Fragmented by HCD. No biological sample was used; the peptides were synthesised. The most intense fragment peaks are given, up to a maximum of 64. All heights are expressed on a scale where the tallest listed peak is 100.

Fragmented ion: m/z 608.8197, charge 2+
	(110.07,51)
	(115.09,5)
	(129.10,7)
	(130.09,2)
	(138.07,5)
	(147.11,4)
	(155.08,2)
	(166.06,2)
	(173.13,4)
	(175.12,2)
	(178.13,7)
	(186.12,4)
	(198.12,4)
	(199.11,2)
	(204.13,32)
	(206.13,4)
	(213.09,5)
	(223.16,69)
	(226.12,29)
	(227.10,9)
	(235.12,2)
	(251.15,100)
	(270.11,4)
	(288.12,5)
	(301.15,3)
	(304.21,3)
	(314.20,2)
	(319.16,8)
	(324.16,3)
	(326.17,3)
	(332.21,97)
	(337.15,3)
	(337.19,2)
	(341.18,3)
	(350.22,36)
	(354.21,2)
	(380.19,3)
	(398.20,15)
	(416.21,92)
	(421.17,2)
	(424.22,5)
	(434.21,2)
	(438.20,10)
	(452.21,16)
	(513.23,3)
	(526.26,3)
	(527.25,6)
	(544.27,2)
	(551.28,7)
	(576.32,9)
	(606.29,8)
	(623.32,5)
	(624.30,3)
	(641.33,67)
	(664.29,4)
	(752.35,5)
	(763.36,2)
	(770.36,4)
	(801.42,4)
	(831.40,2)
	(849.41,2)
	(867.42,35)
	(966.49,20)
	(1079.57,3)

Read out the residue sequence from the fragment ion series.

Since the precursor at m/z 608.8197 has charge 2+, its neutral mass is 1215.625 Da.

With water plus a proton (19.018) as the starting point, the y ladder from the C-terminus reads:
y1 147.11: +128.09 = K
y2 204.13: +57.02 = G
y3 319.16: +115.03 = D
y4 416.21: +97.05 = P
y5 544.27: +128.06 = Q
y6 641.33: +97.06 = P
y7 770.36: +129.03 = E
y8 867.42: +97.06 = P
y9 966.49: +99.07 = V
y10 1079.57: +113.08 = L/I
MH+ - last y ion: 137.06 = H

b series, read from the N-terminus, beginning at a proton (1.007):
b2 251.15: +250.14 = tentatively H + L/I, order unknown
b3 350.22: +99.07 = V
b5 576.32: +226.10 = tentatively E + P, order unknown
b7 801.42: +225.10 = tentatively P + Q, order unknown

HLVPEPQPDGK is the matched peptide, and its calculated mass is 1215.625 Da. The ladders do not distinguish L from I.

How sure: 99%
Explained peaks:
| m/z | ion |
|---|---|
| 251.15 | b2+ |
| 332.21 | b3-H2O+ |
| 416.21 | y4+ |
| 223.16 | a2+ |
| 641.33 | y6+ |
| 110.07 | H immonium |
| 350.22 | b3+ |
| 867.42 | y8+ |
| 204.13 | y2+ |
| 226.12 | internal-PQ |
| 966.49 | y9+ |
| 452.21 | internal-PEPQ |
| 398.20 | y4-H2O+ |
| 438.20 | internal-PQPD |
| 576.32 | b5+ |
| 227.10 | internal-PE |
| 319.16 | y3+ |
| 129.10 | y1-H2O+ |
| 527.25 | y5-NH3+ |
| 752.35 | y7-H2O+ |
| 623.32 | y6-H2O+ |
| 213.09 | internal-PD |
| 186.12 | y2-H2O+ |
| 270.11 | internal-PDG |
| 801.42 | b7+ |
| 147.11 | y1+ |
| 770.36 | y7+ |
| 198.12 | internal-PQ-CO |
| 664.29 | internal-PEPQPD |
| 624.30 | y6-NH3+ |
| 526.26 | y5-H2O+ |
| 301.15 | y3-H2O+ |
| 326.17 | internal-VPE |
| 1079.57 | y10+ |
| 324.16 | internal-PEP |
| 130.09 | y1-NH3+ |
| 199.11 | internal-PE-CO |
| 434.21 | y8++ |
| 849.41 | y8-H2O+ |
| 337.19 | b6++ |
| 544.27 | y5+ |